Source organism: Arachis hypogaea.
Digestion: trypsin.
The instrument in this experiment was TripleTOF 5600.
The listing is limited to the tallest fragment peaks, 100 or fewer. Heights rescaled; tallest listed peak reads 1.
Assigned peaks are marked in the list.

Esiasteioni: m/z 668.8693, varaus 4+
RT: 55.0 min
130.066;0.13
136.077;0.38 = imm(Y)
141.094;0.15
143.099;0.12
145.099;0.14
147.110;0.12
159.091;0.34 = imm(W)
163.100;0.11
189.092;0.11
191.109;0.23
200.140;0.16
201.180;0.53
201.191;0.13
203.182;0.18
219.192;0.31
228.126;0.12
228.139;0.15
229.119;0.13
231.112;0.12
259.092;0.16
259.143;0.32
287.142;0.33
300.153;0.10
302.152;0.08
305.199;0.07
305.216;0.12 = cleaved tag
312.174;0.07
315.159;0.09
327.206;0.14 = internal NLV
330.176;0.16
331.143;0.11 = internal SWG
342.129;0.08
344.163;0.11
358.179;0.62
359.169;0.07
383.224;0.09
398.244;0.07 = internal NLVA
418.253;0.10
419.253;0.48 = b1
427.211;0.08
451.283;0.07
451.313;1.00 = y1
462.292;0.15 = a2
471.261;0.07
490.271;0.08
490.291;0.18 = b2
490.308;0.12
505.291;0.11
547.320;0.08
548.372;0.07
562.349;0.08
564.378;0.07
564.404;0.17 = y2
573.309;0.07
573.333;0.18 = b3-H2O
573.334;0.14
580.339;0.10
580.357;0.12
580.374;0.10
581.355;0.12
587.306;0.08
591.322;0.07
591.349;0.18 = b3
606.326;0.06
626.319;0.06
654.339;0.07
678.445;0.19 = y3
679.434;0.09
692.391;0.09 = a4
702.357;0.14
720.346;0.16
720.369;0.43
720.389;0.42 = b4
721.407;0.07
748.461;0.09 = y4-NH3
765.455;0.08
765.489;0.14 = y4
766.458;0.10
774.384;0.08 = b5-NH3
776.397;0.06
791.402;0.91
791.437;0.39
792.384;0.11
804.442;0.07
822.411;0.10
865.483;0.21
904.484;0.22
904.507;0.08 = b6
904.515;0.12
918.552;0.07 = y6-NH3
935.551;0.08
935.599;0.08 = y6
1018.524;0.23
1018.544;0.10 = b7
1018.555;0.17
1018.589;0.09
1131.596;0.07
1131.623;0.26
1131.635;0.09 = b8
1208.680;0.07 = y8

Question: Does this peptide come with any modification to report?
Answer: Yes, this peptide has an iTRAQ 8-plex tag on the N-terminus and an iTRAQ 8-plex tag on K19.

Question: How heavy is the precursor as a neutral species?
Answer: That works out to 2671.448 Da: (m/z − 1.00728) × 4.

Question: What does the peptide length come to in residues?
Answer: 19 residues in total.

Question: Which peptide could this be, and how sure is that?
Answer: [iTRAQ8plex]-NATEAINLVAYSWGLSNLK[iTRAQ8plex] [secure]

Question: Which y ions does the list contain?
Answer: y1, y2, y3, y4, y6 and y8.

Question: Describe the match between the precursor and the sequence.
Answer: The m/z should be 668.8771 in theory, so the error is -11.7 ppm.